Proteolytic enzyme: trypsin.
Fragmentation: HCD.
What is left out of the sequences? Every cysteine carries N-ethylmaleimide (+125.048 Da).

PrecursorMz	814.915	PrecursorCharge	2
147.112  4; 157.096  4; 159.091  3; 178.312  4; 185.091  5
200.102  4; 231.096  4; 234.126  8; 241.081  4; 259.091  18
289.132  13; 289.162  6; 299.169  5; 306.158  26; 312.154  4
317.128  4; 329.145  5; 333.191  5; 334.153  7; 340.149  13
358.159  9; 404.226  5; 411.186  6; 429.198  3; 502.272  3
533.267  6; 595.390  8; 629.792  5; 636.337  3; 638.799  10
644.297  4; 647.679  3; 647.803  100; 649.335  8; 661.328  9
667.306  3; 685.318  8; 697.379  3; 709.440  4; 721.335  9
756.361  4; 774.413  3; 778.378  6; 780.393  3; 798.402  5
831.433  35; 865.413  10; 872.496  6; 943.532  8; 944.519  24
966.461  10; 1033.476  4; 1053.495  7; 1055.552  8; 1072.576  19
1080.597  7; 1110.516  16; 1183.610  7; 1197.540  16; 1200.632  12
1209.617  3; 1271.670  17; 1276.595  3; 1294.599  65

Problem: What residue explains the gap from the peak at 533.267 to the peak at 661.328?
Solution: Difference 128.061, in line with glutamine (Q) (residue mass 128.059).

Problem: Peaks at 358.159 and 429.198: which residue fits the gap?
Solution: The gap comes to 71.039. The residue that fits is alanine (A), residue mass 71.037.

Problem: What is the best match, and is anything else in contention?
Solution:
#1 EEVAQQLGIQEAWK (0.99)

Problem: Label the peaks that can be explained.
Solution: 147.112 is y1; 333.191 is y2; 404.226 is y3; 533.267 is y4; 661.328 is y5; 774.413 is y6; 831.433 is y7; 944.519 is y8; 1072.576 is y9; 1200.632 is y10; 1271.670 is y11; 636.337 is y11 2+; 259.091 is b2; 358.159 is b3; 429.198 is b4; 685.318 is b6; 798.402 is b7; 644.297 is y5-NH3; 1055.552 is y9-NH3; 1183.610 is y10-NH3; 241.081 is b2-H2O; 340.149 is b3-H2O; 411.186 is b4-H2O; 667.306 is b6-H2O; 780.393 is b7-H2O; 231.096 is a2; 299.169 is int(VAQ); 329.145 is int(QEA); 159.091 is Imm-W
Probable second peptide in the scan: WFPSGSTSEFNVGGR (2+), giving 289.162 is y3; 334.153 is b2; 502.272 is y5; 649.335 is y6; 778.378 is y7; 865.413 is y8; 966.461 is y9; 1053.495 is y10; 1110.516 is y11; 1197.540 is y12; 1294.599 is y13